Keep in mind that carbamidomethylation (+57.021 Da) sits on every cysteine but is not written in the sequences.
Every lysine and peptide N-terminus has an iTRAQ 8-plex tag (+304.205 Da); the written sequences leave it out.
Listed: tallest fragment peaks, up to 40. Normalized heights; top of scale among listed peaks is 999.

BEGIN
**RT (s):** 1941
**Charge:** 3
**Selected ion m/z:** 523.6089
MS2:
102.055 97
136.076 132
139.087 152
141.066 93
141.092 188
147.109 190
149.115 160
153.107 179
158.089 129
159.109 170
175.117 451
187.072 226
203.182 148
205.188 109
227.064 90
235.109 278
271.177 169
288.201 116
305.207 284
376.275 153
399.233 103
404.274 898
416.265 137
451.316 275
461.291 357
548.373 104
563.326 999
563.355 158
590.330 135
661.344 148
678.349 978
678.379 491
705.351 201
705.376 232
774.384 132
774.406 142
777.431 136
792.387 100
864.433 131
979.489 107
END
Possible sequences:
- VGEDSVDFQLR 99%
Modified residues: only the fixed ones; Error: -6.4 ppm; Explained intensity: 56%; Cleavages seen: 10 of 10; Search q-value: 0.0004; Organism: Felis catus; Measured neutral mass: 1567.805 Da
Annotated peaks:
563.326 y4
678.349 y5
404.274 b1
175.117 y1
461.291 b2
705.376 b4
271.177 y2-NH3
416.265 y3
777.431 y6
590.330 b3
774.384 b5-H2O
158.089 y1-NH3
288.201 y2
979.489 y8
399.233 y3-NH3
792.387 b5
102.055 immonium E

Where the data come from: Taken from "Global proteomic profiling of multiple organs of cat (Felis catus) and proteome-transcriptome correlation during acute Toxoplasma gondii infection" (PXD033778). Sample: Felis catus. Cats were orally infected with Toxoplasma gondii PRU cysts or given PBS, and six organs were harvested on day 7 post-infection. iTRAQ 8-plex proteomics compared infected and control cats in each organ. Recorded for this sample: time: 7 days post-infection. Proteins were cut into peptides with trypsin. The measurements were made on TripleTOF 5600.